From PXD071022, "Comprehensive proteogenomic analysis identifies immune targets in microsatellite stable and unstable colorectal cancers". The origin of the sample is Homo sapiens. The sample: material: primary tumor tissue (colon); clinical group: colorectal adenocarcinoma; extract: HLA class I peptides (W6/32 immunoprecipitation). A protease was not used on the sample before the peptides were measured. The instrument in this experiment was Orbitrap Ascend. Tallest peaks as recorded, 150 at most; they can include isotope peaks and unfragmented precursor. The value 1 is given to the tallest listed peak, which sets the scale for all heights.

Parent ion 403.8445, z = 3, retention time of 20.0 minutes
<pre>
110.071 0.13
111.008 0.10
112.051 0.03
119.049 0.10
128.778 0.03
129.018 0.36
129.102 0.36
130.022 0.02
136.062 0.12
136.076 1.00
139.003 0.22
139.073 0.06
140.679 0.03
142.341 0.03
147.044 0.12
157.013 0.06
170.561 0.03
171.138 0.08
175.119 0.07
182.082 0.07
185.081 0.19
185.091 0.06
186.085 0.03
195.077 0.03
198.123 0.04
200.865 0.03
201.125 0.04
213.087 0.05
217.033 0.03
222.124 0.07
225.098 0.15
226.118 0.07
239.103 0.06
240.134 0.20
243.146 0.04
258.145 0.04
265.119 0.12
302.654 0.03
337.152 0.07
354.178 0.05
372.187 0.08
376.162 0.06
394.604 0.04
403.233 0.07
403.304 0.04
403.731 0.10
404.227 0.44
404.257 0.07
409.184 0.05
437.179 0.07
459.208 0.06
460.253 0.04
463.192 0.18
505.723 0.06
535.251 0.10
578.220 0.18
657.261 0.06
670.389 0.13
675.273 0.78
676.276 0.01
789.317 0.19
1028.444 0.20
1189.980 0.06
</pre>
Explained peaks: 182.082 y1 | 239.103 y2 | 376.162 y3 | 463.192 y4 | 578.220 y5 | 675.273 y6 | 789.317 y7 | 459.208 y8++ | 535.251 b4 | 1028.444 b9 | 657.261 y6-H2O | 505.723 b9-H2O++ | 265.119 a2 | 185.091 int(PD-CO) | 213.087 int(PD) | 225.098 int(SH) | 240.134 int(EK-H2O) | 243.146 int(KN) | 258.145 int(EK) | 354.178 int(EKN-H2O) | 372.187 int(EKN) | 437.179 int(PDSH) | 110.071 imm H | 136.076 imm Y | 676.276 y6 13C
Interpretation: YEKNPDSHGY
Estimated confidence: firm
Runners-up: n/a
Mods: none | Bonds covered: 8 of 9 | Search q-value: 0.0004 | Protein match: NADH dehydrogenase [ubiquinone] 1 beta subcomplex subunit 11, mitochondrial (NDUFB11, Q9NX14) | Location: 67-76 | Protein's organism: Homo sapiens